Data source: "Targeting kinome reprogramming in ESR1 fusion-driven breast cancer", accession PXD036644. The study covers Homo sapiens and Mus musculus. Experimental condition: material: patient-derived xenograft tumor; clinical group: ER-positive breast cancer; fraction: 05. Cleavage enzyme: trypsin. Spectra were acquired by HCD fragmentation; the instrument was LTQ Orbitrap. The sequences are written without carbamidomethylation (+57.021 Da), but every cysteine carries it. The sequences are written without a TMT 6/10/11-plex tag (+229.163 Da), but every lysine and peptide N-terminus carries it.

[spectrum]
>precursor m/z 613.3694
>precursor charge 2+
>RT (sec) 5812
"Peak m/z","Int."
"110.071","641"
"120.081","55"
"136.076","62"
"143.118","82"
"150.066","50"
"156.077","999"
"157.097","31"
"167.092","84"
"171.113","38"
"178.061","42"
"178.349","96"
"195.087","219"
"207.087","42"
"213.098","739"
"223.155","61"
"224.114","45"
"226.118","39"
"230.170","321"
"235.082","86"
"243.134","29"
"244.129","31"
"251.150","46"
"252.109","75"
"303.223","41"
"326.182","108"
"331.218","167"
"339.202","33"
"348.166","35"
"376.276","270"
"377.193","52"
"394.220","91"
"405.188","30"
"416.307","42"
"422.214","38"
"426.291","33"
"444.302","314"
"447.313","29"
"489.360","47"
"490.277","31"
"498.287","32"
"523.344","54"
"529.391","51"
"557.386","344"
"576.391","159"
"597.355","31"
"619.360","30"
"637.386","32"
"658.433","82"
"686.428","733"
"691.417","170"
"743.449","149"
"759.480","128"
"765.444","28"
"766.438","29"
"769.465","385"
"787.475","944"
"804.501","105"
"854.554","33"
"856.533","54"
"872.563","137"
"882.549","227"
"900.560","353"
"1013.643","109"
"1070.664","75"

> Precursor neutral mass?
First m/z − 1.00728, then × 2: 1224.724 Da.

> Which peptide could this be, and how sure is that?
TLLETLLGH
Reliability: 0.99
Other possibilities: none

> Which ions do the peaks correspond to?
ion	m/z
Imm-H	110.071
int LG-CO	143.118
y1	156.077
int LG	171.113
y2-H2O	195.087
y2	213.098
tag ion	230.170
int LE	243.134
a1	303.223
y3	326.182
b1	331.218
a2	416.307
b2-H2O	426.291
b2	444.302
a3	529.391
b3	557.386
a4	658.433
b4	686.428
a5	759.480
b5-H2O	769.465
b5	787.475
a6	872.563
b6-H2O	882.549
b6	900.560
b7	1013.643
b8	1070.664

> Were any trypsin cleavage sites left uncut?
There are none.

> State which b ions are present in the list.
b1, b2, b3, b4, b5, b6, b7 and b8.

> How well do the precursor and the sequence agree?
The calculated value is m/z 613.3713, and the resulting error is -3.1 ppm.

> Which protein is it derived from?
Protocadherin-1 (PCDH1, Q08174, Homo sapiens), residues 820 to 828.